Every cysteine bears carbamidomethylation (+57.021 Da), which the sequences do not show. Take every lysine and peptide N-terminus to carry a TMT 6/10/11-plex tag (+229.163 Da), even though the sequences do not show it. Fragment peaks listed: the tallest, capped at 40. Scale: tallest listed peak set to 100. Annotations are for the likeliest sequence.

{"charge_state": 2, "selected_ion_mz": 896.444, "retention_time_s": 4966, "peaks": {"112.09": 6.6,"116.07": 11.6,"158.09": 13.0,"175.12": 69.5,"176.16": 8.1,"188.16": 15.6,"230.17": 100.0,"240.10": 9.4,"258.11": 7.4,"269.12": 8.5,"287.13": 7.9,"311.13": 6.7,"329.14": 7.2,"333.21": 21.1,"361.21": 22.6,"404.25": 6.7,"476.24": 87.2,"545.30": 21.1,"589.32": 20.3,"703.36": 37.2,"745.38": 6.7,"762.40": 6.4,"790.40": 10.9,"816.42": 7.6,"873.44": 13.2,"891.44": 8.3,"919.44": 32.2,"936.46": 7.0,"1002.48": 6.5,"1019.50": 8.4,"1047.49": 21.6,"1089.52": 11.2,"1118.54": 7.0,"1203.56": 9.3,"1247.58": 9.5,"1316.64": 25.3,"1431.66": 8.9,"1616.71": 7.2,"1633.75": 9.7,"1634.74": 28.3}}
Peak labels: 112.09 -> imm(R-NH3), 158.09 -> y1-NH3, 175.12 -> y1, 230.17 -> tag ion, 240.10 -> int EQ-H2O, 258.11 -> int EQ, 287.13 -> y2-NH3, 311.13 -> int EQA-H2O, 329.14 -> int EQA, 333.21 -> a1, 361.21 -> b1, 476.24 -> b2, 545.30 -> y4, 589.32 -> b3, 703.36 -> b4, 745.38 -> y6, 762.40 -> a5, 790.40 -> b5, 873.44 -> y7, 891.44 -> a6, 919.44 -> b6, 1002.48 -> y8, 1019.50 -> a7, 1047.49 -> b7, 1089.52 -> y9, 1118.54 -> b8, 1203.56 -> y10, 1247.58 -> b9, 1316.64 -> y11, 1431.66 -> y12
First choice: MDLNSEQAEQLER [confident, 99%]
Mods: only the fixed ones | Formula: C70[13C]4H123N20[15N]O28S | Explained intensity: 85% | Cleavages seen: 10 of 12 | Source protein: Protein FAM98B (FAM98B, Q52LJ0) | Residues: 197-209 | Protein's organism: Homo sapiens | Neutral mass: 1790.873 Da

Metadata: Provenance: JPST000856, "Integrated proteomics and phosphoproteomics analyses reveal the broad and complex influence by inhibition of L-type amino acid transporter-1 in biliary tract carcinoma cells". In terms of species, the sample is from Homo sapiens. Recorded for this sample: strain: KKU-213; material: biliary tract cancer cells; extract: whole proteome. The protease used was trypsin. MS instrument: Q Exactive.